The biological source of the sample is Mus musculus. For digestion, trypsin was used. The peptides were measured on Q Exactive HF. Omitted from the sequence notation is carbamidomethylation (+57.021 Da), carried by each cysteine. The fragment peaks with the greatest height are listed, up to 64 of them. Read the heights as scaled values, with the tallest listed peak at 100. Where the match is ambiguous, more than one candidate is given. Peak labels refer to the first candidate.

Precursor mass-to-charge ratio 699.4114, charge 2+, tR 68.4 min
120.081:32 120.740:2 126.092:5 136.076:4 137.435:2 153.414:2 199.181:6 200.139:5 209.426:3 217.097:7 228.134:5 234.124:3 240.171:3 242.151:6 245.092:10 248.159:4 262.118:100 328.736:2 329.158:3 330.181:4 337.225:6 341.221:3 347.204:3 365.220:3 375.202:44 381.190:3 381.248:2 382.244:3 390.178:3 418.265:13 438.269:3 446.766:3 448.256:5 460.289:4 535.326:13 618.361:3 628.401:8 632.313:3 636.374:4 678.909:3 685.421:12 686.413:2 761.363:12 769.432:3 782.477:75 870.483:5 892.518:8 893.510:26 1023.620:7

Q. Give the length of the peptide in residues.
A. Peptide length = 12 residues.

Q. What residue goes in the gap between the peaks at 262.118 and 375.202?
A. The gap is 113.084, which matches leucine or isoleucine (L/I), residue mass 113.084.

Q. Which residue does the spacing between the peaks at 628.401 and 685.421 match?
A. Between the peaks lies a gap of 57.020, matching glycine (G), for which the residue mass is 57.021.

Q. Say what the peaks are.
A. 120.081 -> F immonium; 126.092 -> K(ac)-NH3 immonium; 200.139 -> internal-NI-CO; 228.134 -> internal-NI; 234.124 -> a2; 242.151 -> internal-IQ; 245.092 -> b2-NH3; 248.159 -> y2; 262.118 -> b2; 347.204 -> a3; 365.220 -> internal-PGPI; 375.202 -> b3; 381.248 -> internal-PIK(+42.01); 418.265 -> y3; 438.269 -> internal-GPIK(+42.01); 446.766 -> y8-H2O^2; 535.326 -> internal-PGPIK(+42.01); 628.401 -> y5; 636.374 -> internal-PGPIK(+42.01)T; 685.421 -> y6; 782.477 -> y7; 892.518 -> y8-H2O; 893.510 -> y8-NH3; 1023.620 -> y9

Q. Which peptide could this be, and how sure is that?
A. FNIIQPGPIK(+42.01)TK (prob. 0.90) or FNIIQPGPIKTK(+42.01) (prob. 0.10)
Localization is not certain.

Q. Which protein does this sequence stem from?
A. 2,4-dienoyl-CoA reductase [(3E)-enoyl-CoA-producing], mitochondrial (Decr1, Q9CQ62), residues 235 to 246.